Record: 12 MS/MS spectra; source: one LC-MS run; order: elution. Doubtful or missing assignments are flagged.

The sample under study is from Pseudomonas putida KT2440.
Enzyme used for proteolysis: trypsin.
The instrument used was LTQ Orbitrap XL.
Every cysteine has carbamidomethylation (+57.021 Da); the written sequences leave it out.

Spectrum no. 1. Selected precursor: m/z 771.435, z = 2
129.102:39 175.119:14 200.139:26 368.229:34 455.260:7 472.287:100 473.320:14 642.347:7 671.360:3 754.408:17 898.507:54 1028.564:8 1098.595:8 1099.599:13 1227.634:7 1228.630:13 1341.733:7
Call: AKLEAEPVNDGLRK picked at isotope +2
Assignment confidence: 90%
Monoisotopic mass: 1538.8417 Da | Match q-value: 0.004 | Source protein: Imelysin-like domain-containing protein (PP_0913, Q88PD7) | Position in protein: 271-284
Labelled peaks: y(1)-18 129.102, b(2) 200.139, y(4) 473.320, b(6) 642.347, y(8) 898.507, y(10) 1098.595, y(10) 13C 1099.599, y(11) 1227.634, y(11) 13C 1228.630

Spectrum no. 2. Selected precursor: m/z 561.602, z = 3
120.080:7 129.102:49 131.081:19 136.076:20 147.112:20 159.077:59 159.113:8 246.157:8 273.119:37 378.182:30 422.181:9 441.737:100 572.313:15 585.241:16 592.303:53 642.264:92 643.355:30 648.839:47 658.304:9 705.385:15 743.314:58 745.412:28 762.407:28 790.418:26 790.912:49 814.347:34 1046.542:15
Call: LDKDGEPLATGYSCR picked at isotope +1
Assignment confidence: 99%
Monoisotopic mass: 1680.7777 Da | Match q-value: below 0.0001 | Source protein: D-2-hydroxyglutarate dehydrogenase (ydiJ, Q88EH0) | Position in protein: 968-982
Labelled peaks: imm. Y 136.076, b(7)^2+ 378.182, y(3) 422.181, y(4) 585.241, y(5) 642.264, b(6) 658.304, y(6) 743.314, y(7) 814.347

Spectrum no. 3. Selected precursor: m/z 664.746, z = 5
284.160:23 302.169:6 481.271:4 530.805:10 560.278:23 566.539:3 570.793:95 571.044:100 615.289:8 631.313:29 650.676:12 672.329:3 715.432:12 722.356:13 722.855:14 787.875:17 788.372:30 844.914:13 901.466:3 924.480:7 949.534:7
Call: IRPAHICLVPETRQELTTEGGLDVAGQEAR picked at isotope +3
Assignment confidence: 45%
Other candidates: IRPAHICLVPETRQ(+0.98)ELTTEGGLDVAGQEAR picked at isotope +2 [15%]; something else [40%]
A deamidated peptide is hard to tell from a heavier isotope of the unmodified one.
Labelled peaks (best match): b(8)^2+ 481.271, b(9)^2+ 530.805, y(5) 560.278, y(6) 631.313

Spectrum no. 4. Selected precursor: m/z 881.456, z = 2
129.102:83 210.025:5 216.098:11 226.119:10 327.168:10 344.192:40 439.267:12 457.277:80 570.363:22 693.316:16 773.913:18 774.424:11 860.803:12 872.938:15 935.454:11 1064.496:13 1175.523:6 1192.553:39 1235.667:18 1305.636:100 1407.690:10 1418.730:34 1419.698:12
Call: TNKIIQQ(+0.98)LEAEQMSK
Assignment confidence: 50%
Other candidates: TNKIIQQ(+0.98)IEAEQMSK [50%]
Leucine and isoleucine cannot be told apart here.
Labelled peaks (best match): y(1)-18 129.102, b(2) 216.098, b(3)-17 327.168, b(3) 344.192, b(4)-18 439.267, b(4) 457.277, b(5) 570.363, y(6) 693.316, y(13)^2+ 773.913, prec-17^2+ 872.938, y(8) 935.454, y(9) 1064.496, y(10)-17 1175.523, y(10) 1192.553, y(11) 1305.636, y(12) 1418.730

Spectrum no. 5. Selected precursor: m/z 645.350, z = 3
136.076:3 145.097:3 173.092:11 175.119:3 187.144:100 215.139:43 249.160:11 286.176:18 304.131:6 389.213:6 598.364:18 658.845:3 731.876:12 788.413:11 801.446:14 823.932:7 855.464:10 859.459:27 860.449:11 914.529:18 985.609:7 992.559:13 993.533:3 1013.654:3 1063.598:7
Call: TLAALEQAAAHEQPLNVR picked at isotope +2
Assignment confidence: 90%
Monoisotopic mass: 1931.0225 Da | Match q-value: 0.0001 | Source protein: Multifunctional CCA protein (cca, Q88QU2) | Position in protein: 216-233
Labelled peaks: y(1) 175.119, a(2) 187.144, b(2) 215.139, b(3) 286.176, y(5) 598.364, y(13)^2+ 731.876, y(14)^2+ 788.413, y(15)^2+ 823.932, y(7) 855.464, y(16)^2+ 859.459

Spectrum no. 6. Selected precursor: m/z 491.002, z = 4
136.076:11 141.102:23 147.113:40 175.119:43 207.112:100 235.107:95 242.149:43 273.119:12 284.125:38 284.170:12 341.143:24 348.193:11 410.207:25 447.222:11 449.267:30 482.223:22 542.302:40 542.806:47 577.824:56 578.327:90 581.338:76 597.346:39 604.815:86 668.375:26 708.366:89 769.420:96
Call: SFLQFEPADGVTSPSLHK picked at isotope +1
Assignment confidence: 90%
Monoisotopic mass: 1958.9738 Da | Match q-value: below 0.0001 | Source protein: Aminopeptidase (PP_0750, Q88PU8) | Position in protein: 28-45
Labelled peaks: y(1) 147.113, a(2) 207.112, b(2) 235.107, int(LQ) 242.149, int(PAD) 284.125, y(2) 284.170, int(PADG) 341.143, b(3) 348.193, y(5) 581.338, y(12)^2+ 604.815, y(6) 668.375, y(7) 769.420

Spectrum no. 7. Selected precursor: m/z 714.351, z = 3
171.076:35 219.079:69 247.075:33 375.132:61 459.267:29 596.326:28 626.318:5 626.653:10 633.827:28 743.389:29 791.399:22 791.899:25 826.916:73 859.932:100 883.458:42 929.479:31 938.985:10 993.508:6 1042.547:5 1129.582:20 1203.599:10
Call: DMQIASLDHSLWFHGNLR picked at isotope +1
Assignment confidence: 99%
Monoisotopic mass: 2139.0320 Da | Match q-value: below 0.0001 | Source protein: Acyl-CoA thioesterase 2 (tesB, Q88DR1) | Position in protein: 223-240
Labelled peaks: a(2) 219.079, b(2) 247.075, b(3) 375.132, y(4) 459.267, y(5) 596.326, y(10)^2+ 633.827, y(6) 743.389, y(13)^2+ 791.399, y(13)^2+ 13C 791.899, y(14)^2+ 826.916, y(15)^2+ 883.458, y(7) 929.479, y(16)-17^2+ 938.985, y(8) 1042.547, y(9) 1129.582

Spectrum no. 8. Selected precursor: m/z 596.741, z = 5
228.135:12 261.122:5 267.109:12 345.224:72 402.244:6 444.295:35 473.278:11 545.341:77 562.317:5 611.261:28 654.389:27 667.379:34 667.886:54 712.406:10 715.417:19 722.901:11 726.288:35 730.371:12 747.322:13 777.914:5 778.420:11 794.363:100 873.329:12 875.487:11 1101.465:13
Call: EHTLLKVPYLLVIGDREVETQTVAVR picked at isotope +1
Assignment confidence: 60%
Other candidates: something else [40%]
Labelled peaks: int(PY) 261.122, b(2) 267.109, y(3) 345.224, b(7)-18^2+ 402.244, y(4) 444.295, int(VPYL) 473.278, y(5) 545.341, b(11)^2+ 654.389, y(13)^2+ 730.371, y(14)-18^2+ 777.914, y(14)-18^2+ 13C 778.420

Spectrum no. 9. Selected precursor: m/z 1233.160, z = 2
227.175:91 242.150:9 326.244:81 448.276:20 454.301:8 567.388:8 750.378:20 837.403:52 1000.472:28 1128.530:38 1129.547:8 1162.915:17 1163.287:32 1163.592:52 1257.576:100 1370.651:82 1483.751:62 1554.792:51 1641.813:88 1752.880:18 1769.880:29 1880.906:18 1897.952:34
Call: LLVLQQQSALLEQYSGNMTTVK picked at isotope +1
Assignment confidence: 99%
Monoisotopic mass: 2463.3043 Da | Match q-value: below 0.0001 | Source protein: Flagellar hook-associated protein FlgL (flgL, Q88ES3) | Position in protein: 49-70
Labelled peaks: b(2) 227.175, int(LQ) 242.150, b(3) 326.244, y(4) 448.276, int(LVLQ) 454.301, b(5) 567.388, y(7) 750.378, y(8) 837.403, y(9) 1000.472, y(10) 1128.530, y(11) 1257.576, y(12) 1370.651, y(13) 1483.751, y(14) 1554.792, y(15) 1641.813, y(16)-17 1752.880, y(16) 1769.880, y(17)-17 1880.906, y(17) 1897.952

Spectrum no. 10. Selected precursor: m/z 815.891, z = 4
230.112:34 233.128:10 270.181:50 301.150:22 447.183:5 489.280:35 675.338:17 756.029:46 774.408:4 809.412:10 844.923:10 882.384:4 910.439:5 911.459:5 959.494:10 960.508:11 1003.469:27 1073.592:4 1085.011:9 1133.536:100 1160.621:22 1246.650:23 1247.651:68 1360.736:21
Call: TQAFYEAALPYGEMAAQALADHHVAN(+0.98)GGISR
Assignment confidence: 85%
Other candidates: something else [15%]
Monoisotopic mass: 3259.5357 Da | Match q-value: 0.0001 | Source protein: phosphoglycolate phosphatase (PP_1789, Q88LY7) | Position in protein: 30-60
Labelled peaks: b(2) 230.112, b(3) 301.150, int(PYGE) 447.183, y(5) 489.280, y(7) 675.338, y(22)^3+ 756.029, y(8) 774.408, y(16)^2+ 809.412, y(17)^2+ 844.923, b(8) 882.384, y(18)^2+ 910.439, y(9) 911.459, y(20)^2+ 1003.469, y(21)^2+ 1085.011, y(22)^2+ 1133.536

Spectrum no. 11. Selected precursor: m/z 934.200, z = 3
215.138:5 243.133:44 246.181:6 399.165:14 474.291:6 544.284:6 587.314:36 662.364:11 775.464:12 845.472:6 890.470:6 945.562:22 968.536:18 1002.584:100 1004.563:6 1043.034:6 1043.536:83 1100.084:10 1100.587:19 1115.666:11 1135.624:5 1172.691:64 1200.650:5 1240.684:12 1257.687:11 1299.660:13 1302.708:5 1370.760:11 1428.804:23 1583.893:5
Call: LELFDKVNQLGIGAQGLGGLTTVLDVK picked at isotope +2
Assignment confidence: 99%
Monoisotopic mass: 2797.5589 Da | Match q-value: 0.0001 | Source protein: Fumarate hydratase class I (PP_0897, Q88PF3) | Position in protein: 232-258
Labelled peaks: a(2) 215.138, b(2) 243.133, y(2) 246.181, y(4) 474.291, b(9)^2+ 544.284, y(7) 775.464, b(7) 845.472, b(17)-17^2+ 890.470, y(9) 945.562, y(20)-18^2+ 968.536, y(10) 1002.584, y(11) 1115.666, y(12) 1172.691, b(10) 1200.650, b(11) 1257.687, b(12) 1370.760, y(15) 1428.804

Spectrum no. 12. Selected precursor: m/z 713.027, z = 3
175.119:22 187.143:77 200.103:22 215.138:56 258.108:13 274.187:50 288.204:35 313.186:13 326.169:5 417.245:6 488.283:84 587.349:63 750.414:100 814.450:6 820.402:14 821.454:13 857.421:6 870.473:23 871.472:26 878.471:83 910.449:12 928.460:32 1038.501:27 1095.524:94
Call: TLVEDIGEALGCGAYVAELR picked at isotope +1
Assignment confidence: 99%
Monoisotopic mass: 2135.0569 Da | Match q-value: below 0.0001 | Source protein: tRNA pseudouridine synthase B (truB, A5W985) | Position in protein: 182-201
Labelled peaks: y(1) 175.119, a(2) 187.143, b(2) 215.138, int(GEA) 258.108, y(2) 288.204, y(3) 417.245, y(4) 488.283, y(5) 587.349, y(6) 750.414, y(7) 821.454, b(8) 857.421, y(8) 878.471, b(9)-18 910.449, b(9) 928.460, y(9) 1038.501, y(10) 1095.524